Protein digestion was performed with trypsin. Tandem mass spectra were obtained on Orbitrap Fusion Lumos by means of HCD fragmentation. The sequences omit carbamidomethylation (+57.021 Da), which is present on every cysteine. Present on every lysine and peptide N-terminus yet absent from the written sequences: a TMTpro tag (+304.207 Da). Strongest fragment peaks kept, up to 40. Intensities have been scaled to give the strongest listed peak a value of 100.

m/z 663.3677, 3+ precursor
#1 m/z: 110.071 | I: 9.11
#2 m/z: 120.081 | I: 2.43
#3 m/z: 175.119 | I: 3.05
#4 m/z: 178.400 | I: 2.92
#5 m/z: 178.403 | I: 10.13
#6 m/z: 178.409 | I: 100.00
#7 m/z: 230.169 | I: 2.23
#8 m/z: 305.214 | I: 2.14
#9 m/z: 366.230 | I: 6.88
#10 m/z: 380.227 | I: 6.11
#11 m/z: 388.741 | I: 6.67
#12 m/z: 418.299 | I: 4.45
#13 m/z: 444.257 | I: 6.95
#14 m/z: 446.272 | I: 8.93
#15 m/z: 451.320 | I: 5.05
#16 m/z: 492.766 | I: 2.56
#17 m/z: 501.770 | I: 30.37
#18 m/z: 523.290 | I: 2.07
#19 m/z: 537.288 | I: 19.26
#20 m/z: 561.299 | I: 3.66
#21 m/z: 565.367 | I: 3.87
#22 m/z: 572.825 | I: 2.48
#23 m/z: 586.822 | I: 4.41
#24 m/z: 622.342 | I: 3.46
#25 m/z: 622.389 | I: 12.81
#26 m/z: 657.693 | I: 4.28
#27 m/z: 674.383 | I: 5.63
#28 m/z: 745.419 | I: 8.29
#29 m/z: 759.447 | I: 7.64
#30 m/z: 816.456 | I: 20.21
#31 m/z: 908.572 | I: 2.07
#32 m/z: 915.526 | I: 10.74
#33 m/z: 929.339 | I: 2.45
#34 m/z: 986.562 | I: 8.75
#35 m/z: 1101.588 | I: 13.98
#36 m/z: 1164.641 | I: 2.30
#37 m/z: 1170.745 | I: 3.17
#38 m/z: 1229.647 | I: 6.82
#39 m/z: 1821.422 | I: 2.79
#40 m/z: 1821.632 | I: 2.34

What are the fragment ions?
imm(H) 110.071
imm(F) 120.081
y1 175.119
tag ion 305.214
b4^2 380.227
b1 418.299
b5^2 444.257
y4 446.272
b6-H2O^2 492.766
b6^2 501.770
b7^2 537.288
y5 561.299
b2 565.367
b8^2 586.822
b9^2 622.342
b3 622.389
precursor-NH3^3 657.693
y6 674.383
y7 745.419
b4 759.447
y8 816.456
y9 915.526
y10 986.562
y11 1101.588
y12 1229.647

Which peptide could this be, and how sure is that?
* LFGHQDAVAALDALSR: 0.99

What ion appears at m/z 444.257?
m/z 444.257 is assigned as b5^2, that is, the first 5 residues (LFGHQ), charge 2+.

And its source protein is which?
U3 small nucleolar RNA-interacting protein 2 (RRP9, O43818), residues 279 to 294.